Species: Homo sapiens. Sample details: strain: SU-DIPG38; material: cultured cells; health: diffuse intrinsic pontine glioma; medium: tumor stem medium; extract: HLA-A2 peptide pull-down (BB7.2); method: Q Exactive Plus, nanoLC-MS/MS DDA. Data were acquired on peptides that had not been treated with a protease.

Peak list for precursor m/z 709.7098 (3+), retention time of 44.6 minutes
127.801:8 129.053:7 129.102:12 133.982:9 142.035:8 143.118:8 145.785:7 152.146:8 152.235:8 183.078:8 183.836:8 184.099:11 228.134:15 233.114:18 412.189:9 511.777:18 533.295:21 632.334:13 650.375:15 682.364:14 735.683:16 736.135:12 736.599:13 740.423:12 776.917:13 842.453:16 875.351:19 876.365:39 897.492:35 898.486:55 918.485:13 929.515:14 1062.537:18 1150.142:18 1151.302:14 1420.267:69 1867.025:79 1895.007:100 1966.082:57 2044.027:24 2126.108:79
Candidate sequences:
1. [Acetyl]-ASGNARIGKPAPDFKATAVVD: fairly confident, 90%
Mods: acetylation on the N-terminus | Calculated mass: 2126.1120 Da | Matched intensity: 37% | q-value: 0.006 | Source protein: Peroxiredoxin-2 (PRDX2, P32119)
Interpreted peaks: 1895.007 (b(19)) | 1867.025 (a(19)) | 898.486 (b(18)²⁺) | 897.492 (b(9)) | 533.295 (b(11)²⁺) | 233.114 (y(2)) | 1062.537 (y(10)) | 776.917 (b(15)²⁺) | 183.078 (b(2)-H2O)